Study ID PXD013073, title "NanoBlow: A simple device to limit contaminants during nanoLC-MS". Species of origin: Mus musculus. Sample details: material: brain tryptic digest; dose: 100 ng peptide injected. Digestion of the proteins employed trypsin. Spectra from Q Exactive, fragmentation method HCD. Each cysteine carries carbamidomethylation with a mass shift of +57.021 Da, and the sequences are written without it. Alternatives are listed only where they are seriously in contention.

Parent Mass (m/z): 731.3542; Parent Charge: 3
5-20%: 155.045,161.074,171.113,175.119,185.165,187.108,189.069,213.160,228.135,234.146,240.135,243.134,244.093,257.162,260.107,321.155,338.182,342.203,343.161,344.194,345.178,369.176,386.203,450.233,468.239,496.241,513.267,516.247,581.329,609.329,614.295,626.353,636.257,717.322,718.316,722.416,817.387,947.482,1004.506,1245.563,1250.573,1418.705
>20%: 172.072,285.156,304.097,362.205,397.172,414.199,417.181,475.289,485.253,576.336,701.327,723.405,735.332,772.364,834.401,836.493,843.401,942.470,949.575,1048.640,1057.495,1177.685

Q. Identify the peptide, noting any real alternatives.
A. AGYTDQVVIGMDVAASEFYR (confidence 99%)

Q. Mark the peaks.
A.
- internal-GM-CO, 161.074
- internal-IG, 171.113
- y1, 175.119
- internal-VI-CO, 185.165
- internal-GM, 189.069
- internal-VI, 213.160
- internal-QV, 228.135
- internal-DQ, 244.093
- internal-GMD, 304.097
- y2-NH3, 321.155
- y2, 338.182
- internal-DQV, 343.161
- internal-IGMD, 417.181
- y3, 485.253
- y4, 614.295
- y5, 701.327
- b7-H2O, 717.322
- b7, 735.332
- y6, 772.364
- b8, 834.401
- y7, 843.401
- y8, 942.470
- b9, 947.482
- b10, 1004.506
- y9, 1057.495
- y11, 1245.563
- b12, 1250.573

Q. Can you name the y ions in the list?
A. y1, y2, y3, y4, y5, y6, y7, y8, y9 and y11.

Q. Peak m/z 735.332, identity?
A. The signal at m/z 735.332 corresponds to b7, namely the first 7 residues (AGYTDQV), charge 1+.

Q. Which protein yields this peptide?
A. Alpha-enolase (Eno1, P17182), residues 234 to 253.

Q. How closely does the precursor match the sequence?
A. Referenced to the computed m/z of 731.3491, the error is +6.9 ppm.